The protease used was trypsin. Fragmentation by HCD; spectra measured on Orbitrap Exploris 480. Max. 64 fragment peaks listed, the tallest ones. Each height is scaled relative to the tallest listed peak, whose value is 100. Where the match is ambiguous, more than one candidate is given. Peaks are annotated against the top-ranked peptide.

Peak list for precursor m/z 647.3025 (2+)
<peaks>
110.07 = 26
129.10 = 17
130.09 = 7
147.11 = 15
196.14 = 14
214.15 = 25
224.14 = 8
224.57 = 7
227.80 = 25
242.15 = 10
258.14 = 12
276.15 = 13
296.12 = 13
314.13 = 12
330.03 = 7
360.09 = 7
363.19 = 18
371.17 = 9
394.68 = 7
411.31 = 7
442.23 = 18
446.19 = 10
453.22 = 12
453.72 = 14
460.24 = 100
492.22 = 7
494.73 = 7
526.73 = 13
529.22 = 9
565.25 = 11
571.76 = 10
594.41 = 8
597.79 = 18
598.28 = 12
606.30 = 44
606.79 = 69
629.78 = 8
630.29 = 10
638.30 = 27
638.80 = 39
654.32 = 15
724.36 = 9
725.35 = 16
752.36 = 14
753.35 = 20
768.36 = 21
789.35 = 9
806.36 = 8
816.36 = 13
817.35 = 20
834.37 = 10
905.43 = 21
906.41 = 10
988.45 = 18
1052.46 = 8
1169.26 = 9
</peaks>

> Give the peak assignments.
147.11,y1+ +K
276.15,y2+ +E
363.19,y3+ +S
460.24,y4+ +P
654.32,y6+ +GH
768.36,y7+ +N
905.43,y8+ +H
453.22,y8++
1052.46,y9+ +M(ox)
526.73,y9++
242.15,b2+ +QL
834.37,b7+
129.10,y1-H2O+
130.09,y1-NH3+
258.14,y2-H2O+
442.23,y4-H2O+
988.45,y9-CH4SO+
224.14,b2-H2O+
371.17,b3-H2O+
816.36,b7-H2O+
817.35,b7-NH3+
565.25,b10-H2O++
214.15,a2+
638.30,parent-H2O++
638.80,parent-NH3++
296.12,int PSE-H2O
314.13,int PSE
110.07,imm(H)

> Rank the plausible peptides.
QLM(ox)HNGHPSEK
Match confidence: confident, 99%
Could also be: nothing close

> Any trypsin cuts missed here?
None were missed.

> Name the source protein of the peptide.
Spectrin beta chain, non-erythrocytic 1 (Sptbn1, Q62261), residues 914 to 924.

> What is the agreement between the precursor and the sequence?
Calculated m/z 647.3039 implies an error of -2.1 ppm.